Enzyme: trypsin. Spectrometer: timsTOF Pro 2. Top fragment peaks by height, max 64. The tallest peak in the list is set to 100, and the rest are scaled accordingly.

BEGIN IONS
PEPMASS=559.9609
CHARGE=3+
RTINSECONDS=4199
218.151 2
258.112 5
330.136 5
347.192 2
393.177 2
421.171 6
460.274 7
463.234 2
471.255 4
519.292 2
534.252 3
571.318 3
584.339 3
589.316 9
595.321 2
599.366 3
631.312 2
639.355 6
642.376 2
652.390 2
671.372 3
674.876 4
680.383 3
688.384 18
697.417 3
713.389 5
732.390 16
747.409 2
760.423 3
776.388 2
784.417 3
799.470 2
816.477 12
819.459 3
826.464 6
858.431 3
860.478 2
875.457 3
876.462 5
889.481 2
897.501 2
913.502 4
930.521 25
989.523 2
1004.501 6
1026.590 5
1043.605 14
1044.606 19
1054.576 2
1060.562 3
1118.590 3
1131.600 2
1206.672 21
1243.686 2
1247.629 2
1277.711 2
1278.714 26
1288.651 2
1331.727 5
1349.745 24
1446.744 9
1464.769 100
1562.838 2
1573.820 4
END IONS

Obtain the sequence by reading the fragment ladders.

Converting the precursor at m/z 559.9609 (3+) to neutral mass gives 1676.861 Da.

y series, read from the C-terminus, starting from water plus a proton (19.018):
y2 218.151: +199.133 = a gap consistent with A + K
y3 347.192: +129.041 = E
y4 460.274: +113.082 = L/I
y5 589.316: +129.042 = E
y6 688.384: +99.068 = V
y7 816.477: +128.093 = K
y8 930.521: +114.044 = N
y9 1043.605: +113.084 = L/I
y10 1206.672: +163.067 = Y
y11 1277.711: +71.039 = A
y ion 1562.838: +285.127 = a gap consistent with E + R
MH+ exceeds the last y ion by 115.03, corresponding to D

Partial sequence: D<285.127>AYLNKVELE<199.133>. L = Leu or Ile.

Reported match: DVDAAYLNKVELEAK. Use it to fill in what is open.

- VDA: calculated 285.132, observed 285.127
- AK: calculated 199.132, observed 199.133
The whole peptide comes to 1676.862 Da, against 1676.861 measured.

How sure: 99%
Ions assigned: 218.151 [y2], 347.192 [y3], 421.171 [internal DAAY], 460.274 [y4], 471.255 [internal NKVE], 519.292 [internal YLNK], 589.316 [y5], 595.321 [y10-NH3²⁺], 639.355 [y11²⁺], 674.876 [y12²⁺], 688.384 [y6], 732.390 [y13²⁺], 816.477 [y7], 913.502 [y8-NH3], 930.521 [y8], 1026.590 [y9-NH3], 1043.605 [y9], 1206.672 [y10], 1277.711 [y11], 1331.727 [y12-NH3], 1446.744 [y13-NH3], 1562.838 [y14]